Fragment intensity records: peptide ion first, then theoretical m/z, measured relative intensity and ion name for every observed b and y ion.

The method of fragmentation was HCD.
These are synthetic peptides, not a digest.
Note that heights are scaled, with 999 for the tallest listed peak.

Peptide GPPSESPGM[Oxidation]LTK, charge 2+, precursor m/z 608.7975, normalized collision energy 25
<peaks>
  531.760 999 "y10²⁺"
  1062.514 496 "y10"
  155.081 478 "b2"
  749.386 311 "y7"
  662.354 311 "y6"
  147.113 169 "y1"
  555.241 150 "b6"
  965.461 144 "y9"
  580.287 141 "y11²⁺"
  468.209 134 "b5"
  878.429 106 "y8"
  339.166 90 "b4"
  248.160 75 "y2"
  1070.482 53 "b11"
  252.134 53 "b3"
  361.245 43 "y3"
  969.435 32 "b10"
  508.280 22 "y4"
</peaks>

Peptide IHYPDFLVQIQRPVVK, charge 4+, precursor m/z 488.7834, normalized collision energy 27
<peaks>
  533.840 999 "y9²⁺"
  484.306 458 "y8²⁺"
  773.362 352 "b6"
  590.382 341 "y10²⁺"
  414.214 214 "b3"
  626.293 208 "b5"
  420.277 115 "y7²⁺"
  886.446 110 "b7"
  251.150 84 "b2"
  663.916 80 "y11²⁺"
  839.546 78 "y7"
  726.462 66 "y6"
  147.113 62 "y1"
  313.650 39 "b5²⁺"
  356.229 37 "y9³⁺"
  246.181 34 "y2"
  363.735 29 "y6²⁺"
  393.924 26 "y10³⁺"
  442.302 26 "y4"
  387.184 24 "b6²⁺"
  598.404 23 "y5"
  443.727 22 "b7²⁺"
  967.605 19 "y8"
  721.430 12 "y12²⁺"
  442.947 11 "y11³⁺"
  299.705 10 "y5²⁺"
  513.640 9 "y13³⁺"
  985.514 7 "b8"
  323.206 5 "y8³⁺"
  200.139 5 "y5³⁺"
  567.994 5 "y14³⁺"
  493.261 4 "b8²⁺"
  613.681 4 "y15³⁺"
  1066.673 4 "y9"
  481.289 3 "y12³⁺"
  256.137 3 "b4²⁺"
  769.956 3 "y13²⁺"
  557.290 2 "b9²⁺"
</peaks>

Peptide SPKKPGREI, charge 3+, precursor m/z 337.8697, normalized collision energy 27
<peaks>
  571.320 999 "y5"
  462.785 400 "y8²⁺"
  699.415 282 "y6"
  414.259 239 "y7²⁺"
  474.267 198 "y4"
  157.097 145 "b3²⁺"
  286.164 136 "y5²⁺"
  350.211 115 "y6²⁺"
  185.092 85 "b2"
</peaks>

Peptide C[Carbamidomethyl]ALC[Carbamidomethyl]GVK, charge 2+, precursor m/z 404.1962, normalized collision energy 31
<peaks>
  576.317 999 "y5"
  463.233 689 "y4"
  647.354 569 "y6"
  147.113 405 "y1"
  303.203 338 "y3"
  232.075 287 "b2"
  345.159 141 "b3"
  246.181 90 "y2"
  288.662 48 "y5²⁺"
</peaks>

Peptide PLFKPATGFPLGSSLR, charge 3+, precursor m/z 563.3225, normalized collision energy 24
<peaks>
  365.216 999 "y7²⁺"
  729.425 516 "y7"
  519.289 358 "y5"
  480.271 341 "b9²⁺"
  959.535 332 "b9"
  632.373 165 "y6"
  739.412 116 "y14²⁺"
  211.144 112 "b2"
  528.797 100 "b10²⁺"
  812.466 60 "b8"
  462.267 49 "y4"
  585.340 42 "b11²⁺"
  795.954 37 "y15²⁺"
  438.751 35 "y8²⁺"
  601.830 27 "y12²⁺"
  486.307 23 "b4"
  406.737 20 "b8²⁺"
  358.213 18 "b3"
  1202.653 16 "y12"
  665.878 16 "y13²⁺"
  755.445 15 "b7"
  657.366 13 "b13²⁺"
  933.515 12 "y9"
  175.119 10 "y1"
  613.850 9 "b12²⁺"
  378.226 8 "b7²⁺"
  654.397 7 "b6"
  375.235 7 "y3"
  876.494 6 "y8"
  288.203 6 "y2"
</peaks>

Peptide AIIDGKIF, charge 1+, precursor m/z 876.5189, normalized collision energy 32
<peaks>
  711.440 999 "b7"
  185.128 891 "b2"
  598.356 504 "b6"
  413.239 304 "b4"
  470.261 274 "b5"
  464.287 231 "y4"
  298.213 207 "b3"
  407.265 184 "y3"
  579.314 153 "y5"
  279.170 137 "y2"
  692.398 95 "y6"
  166.086 18 "y1"
</peaks>

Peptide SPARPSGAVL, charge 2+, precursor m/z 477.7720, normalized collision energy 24
<peaks>
  724.374 999 "b8"
  412.225 955 "b9²⁺"
  412.230 955 "b4"
  823.442 674 "b9"
  362.690 371 "b8²⁺"
  132.102 356 "y1"
  231.170 181 "y2"
  770.452 63 "y8"
  434.256 57 "y9²⁺"
  543.314 45 "y6"
  185.092 32 "b2"
  653.337 29 "b7"
  699.415 19 "y7"
  596.315 15 "b6"
  256.129 10 "b3"
  327.172 5 "b7²⁺"
  867.505 5 "y9"
  509.283 4 "b5"
  302.207 4 "y3"
  359.229 2 "y4"
  385.730 2 "y8²⁺"
  446.261 2 "y5"
</peaks>

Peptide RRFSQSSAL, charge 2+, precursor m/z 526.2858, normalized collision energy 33
<peaks>
  460.738 999 "b8²⁺"
  425.220 759 "b7²⁺"
  132.102 599 "y1"
  203.139 485 "y2"
  381.704 220 "b6²⁺"
  338.188 169 "b5²⁺"
  313.210 112 "b2"
  895.463 93 "y8"
  547.310 86 "b4"
  739.362 66 "y7"
  274.159 60 "b4²⁺"
  377.203 57 "y4"
</peaks>

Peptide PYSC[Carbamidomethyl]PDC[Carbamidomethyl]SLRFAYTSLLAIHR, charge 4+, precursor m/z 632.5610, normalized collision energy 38
<peaks>
  496.299 999 "y4"
  609.383 788 "y5"
  175.119 570 "y1"
  425.262 401 "y3"
  261.123 351 "b2"
  312.178 290 "y2"
  1010.525 248 "y17²⁺"
  727.813 222 "b12²⁺"
  348.155 195 "b3"
  809.499 175 "y7"
  722.467 157 "y6"
  508.186 156 "b4"
  904.485 85 "y15²⁺"
  618.760 83 "b10²⁺"
  692.295 79 "b11²⁺"
  961.999 72 "y16²⁺"
  910.547 68 "y8"
  248.653 55 "y4²⁺"
  305.195 47 "y5²⁺"
  824.470 46 "y14²⁺"
  646.362 44 "y11²⁺"
  720.266 40 "b6"
  809.345 35 "b13²⁺"
  859.869 29 "b14²⁺"
  156.593 28 "y2²⁺"
  361.737 22 "y6²⁺"
</peaks>

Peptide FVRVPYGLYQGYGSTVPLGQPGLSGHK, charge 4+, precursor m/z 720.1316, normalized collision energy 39
<peaks>
  695.383 999 "y7"
  1090.600 547 "y11"
  932.535 491 "b8"
  819.451 440 "b7"
  403.245 264 "b3"
  880.464 220 "y9"
  428.225 215 "y4"
  545.804 196 "y11²⁺"
  284.172 159 "y2"
  502.314 150 "b4"
  1095.599 141 "b9"
  348.195 135 "y7²⁺"
  598.331 129 "y6"
  341.193 119 "y3"
  147.113 96 "y1"
  466.771 86 "b8²⁺"
  993.548 83 "y10"
  247.144 69 "b2"
  762.430 66 "b6"
  1280.679 65 "b11"
  541.309 64 "y5"
  640.843 61 "b11²⁺"
  397.228 43 "y12³⁺"
  412.225 37 "y8²⁺"
  1223.657 36 "b10"
  823.442 26 "y8"
  300.187 25 "b5²⁺"
  1189.669 24 "y12"
  548.303 21 "b9²⁺"
  722.375 21 "b12²⁺"
  612.332 17 "b10²⁺"
  497.277 16 "y10²⁺"
  595.338 11 "y12²⁺"
</peaks>